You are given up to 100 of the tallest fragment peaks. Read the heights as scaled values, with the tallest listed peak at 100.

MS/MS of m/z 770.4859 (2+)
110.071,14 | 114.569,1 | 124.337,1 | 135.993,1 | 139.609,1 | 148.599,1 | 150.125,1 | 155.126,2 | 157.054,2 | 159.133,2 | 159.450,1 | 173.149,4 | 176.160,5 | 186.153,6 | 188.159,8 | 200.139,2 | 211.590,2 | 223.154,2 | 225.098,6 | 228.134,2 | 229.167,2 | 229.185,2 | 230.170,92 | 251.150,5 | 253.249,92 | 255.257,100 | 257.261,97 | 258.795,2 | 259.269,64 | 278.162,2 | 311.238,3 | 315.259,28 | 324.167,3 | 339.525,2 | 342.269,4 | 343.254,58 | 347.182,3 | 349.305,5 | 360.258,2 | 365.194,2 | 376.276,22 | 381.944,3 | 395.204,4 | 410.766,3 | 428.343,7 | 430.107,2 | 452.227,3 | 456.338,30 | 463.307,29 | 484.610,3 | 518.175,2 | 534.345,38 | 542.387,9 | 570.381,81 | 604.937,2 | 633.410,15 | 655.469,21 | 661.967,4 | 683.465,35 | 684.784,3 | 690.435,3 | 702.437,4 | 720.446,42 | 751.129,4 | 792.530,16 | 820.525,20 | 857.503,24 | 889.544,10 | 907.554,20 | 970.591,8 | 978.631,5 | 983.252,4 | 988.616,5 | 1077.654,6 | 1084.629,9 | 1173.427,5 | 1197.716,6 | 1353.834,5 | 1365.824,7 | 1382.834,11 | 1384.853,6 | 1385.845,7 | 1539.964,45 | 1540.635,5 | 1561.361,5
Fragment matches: [(376.276, "y1 +K(+229.16)"), (463.307, "y2 +S"), (534.345, "y3 +A"), (633.410, "y4 +V"), (720.446, "y5 +S"), (857.503, "y6 +H"), (970.591, "y7 +L"), (1084.629, "y8 +N"), (1197.716, "y9 +L"), (343.254, "b1 +(+229.16)-L"), (456.338, "b2 +L"), (570.381, "b3 +N"), (683.465, "b4 +L"), (820.525, "b5 +H"), (410.766, "b5^2"), (907.554, "b6 +S"), (1077.654, "b8 +VA"), (702.437, "y5-H2O"), (889.544, "b6-H2O"), (988.616, "b7-H2O"), (315.259, "a1"), (428.343, "a2"), (542.387, "a3"), (655.469, "a4"), (792.530, "a5"), (1539.964, "precursor"), (200.139, "internal-LN-CO"), (223.154, "internal-LH-CO"), (225.098, "internal-HS"), (228.134, "internal-LN"), (251.150, "internal-LH"), (324.167, "internal-HSV"), (365.194, "internal-NLH"), (395.204, "internal-HSVA"), (452.227, "internal-NLHS"), (110.071, "immonium H"), (230.170, "whole tag")]
Best match: (+229.16)-LLNLHSVASK(+229.16), 0.99
Formula: C64[13C]8H124N16[15N]2O18; Calculated monoisotopic mass: 1538.9550 Da; Matched intensity: 59%; Observed mass: 1538.957 Da; Residues whose order the peaks leave open: none

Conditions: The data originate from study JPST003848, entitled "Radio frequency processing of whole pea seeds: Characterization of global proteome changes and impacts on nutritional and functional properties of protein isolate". Material from Lathyrus oleraceus subsp. oleraceus was analysed. Sample details: material: seed protein isolate. Proteolytic enzyme: trypsin. Data were collected on Q Exactive.